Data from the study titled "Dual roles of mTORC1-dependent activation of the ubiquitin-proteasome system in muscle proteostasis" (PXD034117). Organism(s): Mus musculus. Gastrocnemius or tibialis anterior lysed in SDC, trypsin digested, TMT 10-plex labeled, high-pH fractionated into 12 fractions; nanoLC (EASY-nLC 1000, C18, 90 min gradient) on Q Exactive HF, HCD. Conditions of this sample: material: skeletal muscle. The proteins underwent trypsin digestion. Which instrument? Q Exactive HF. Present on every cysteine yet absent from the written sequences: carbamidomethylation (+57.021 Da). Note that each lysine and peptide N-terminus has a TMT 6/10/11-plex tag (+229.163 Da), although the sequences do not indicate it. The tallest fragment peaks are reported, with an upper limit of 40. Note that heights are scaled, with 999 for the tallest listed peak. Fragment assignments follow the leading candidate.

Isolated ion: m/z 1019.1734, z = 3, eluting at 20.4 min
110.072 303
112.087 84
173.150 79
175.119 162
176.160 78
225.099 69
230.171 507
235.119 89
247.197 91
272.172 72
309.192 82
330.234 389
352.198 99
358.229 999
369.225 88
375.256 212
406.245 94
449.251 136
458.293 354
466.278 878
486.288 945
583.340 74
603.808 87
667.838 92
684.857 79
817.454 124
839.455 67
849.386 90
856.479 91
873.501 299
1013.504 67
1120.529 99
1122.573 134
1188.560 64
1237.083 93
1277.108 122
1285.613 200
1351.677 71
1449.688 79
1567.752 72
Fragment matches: [(175.119, "y1"), (272.172, "y2"), (369.225, "y3"), (466.278, "y4"), (856.479, "y7"), (684.857, "y12++"), (1188.560, "y21++"), (1237.083, "y22++"), (1285.613, "y23++"), (358.229, "b1"), (486.288, "b2"), (583.340, "b3"), (817.454, "b5"), (603.808, "b9++"), (667.838, "b10++"), (352.198, "y3-NH3"), (449.251, "y4-NH3"), (839.455, "y7-NH3"), (1122.573, "y10-NH3"), (1351.677, "y12-NH3"), (1567.752, "y14-NH3"), (1277.108, "y23-NH3++"), (330.234, "a1"), (458.293, "a2"), (1013.504, "parent-NH3+++"), (225.099, "int(HS)"), (235.119, "int(PH)"), (110.072, "imm. H"), (112.087, "imm. R-NH3"), (230.171, "intact tag")]
Top hit: QQPPHSSSQQHSETQGPEFSRPPPR, probability 99%
Mods: only the fixed ones | Precursor error: +4.1 ppm | Bonds covered: 13 of 24 | From protein: Ubiquinone biosynthesis protein COQ9, mitochondrial (Coq9, Q8K1Z0) | Taxon: Mus musculus | Observed mass: 3054.498 Da | Order taken from the database: S6-Q9, H11-E13, T14-E18, F19-R21